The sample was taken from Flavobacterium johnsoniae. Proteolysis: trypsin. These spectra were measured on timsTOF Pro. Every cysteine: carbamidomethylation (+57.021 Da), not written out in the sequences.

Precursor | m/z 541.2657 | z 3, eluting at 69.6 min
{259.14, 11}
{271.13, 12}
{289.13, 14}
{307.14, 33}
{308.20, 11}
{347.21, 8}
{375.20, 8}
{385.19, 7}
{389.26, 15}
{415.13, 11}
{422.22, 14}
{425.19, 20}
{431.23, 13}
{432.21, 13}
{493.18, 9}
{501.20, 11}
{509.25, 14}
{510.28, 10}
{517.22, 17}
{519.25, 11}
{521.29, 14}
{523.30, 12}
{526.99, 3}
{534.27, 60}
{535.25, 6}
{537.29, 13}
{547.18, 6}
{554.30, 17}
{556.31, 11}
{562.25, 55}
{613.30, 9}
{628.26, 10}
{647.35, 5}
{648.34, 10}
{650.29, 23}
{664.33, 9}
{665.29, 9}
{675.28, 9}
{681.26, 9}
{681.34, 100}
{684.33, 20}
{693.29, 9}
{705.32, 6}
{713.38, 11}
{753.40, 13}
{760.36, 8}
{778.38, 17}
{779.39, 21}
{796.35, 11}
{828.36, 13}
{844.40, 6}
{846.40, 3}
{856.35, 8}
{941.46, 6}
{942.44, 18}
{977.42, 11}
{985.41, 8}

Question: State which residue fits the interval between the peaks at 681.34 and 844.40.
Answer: Observed 163.06, residue mass 163.06, matched to tyrosine (Y).

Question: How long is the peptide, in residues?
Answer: Number of residues: 12.

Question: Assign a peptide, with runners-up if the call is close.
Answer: IKFEEMYFNLCK - 99%

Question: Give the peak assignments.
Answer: 289.13 y2-H2O | 307.14 y2 | 375.20 internal-FNL | 389.26 b3 | 534.27 y4 | 535.25 prec-H2O³⁺ | 647.35 b5 | 681.34 y5 | 760.36 b6-H2O | 778.38 b6 | 844.40 y6 | 941.46 b7

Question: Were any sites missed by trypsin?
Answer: The number of missed sites is 1: after K2.

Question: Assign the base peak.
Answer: m/z 681.34 represents y5, namely the last 5 residues (FNLCK), charge 1+.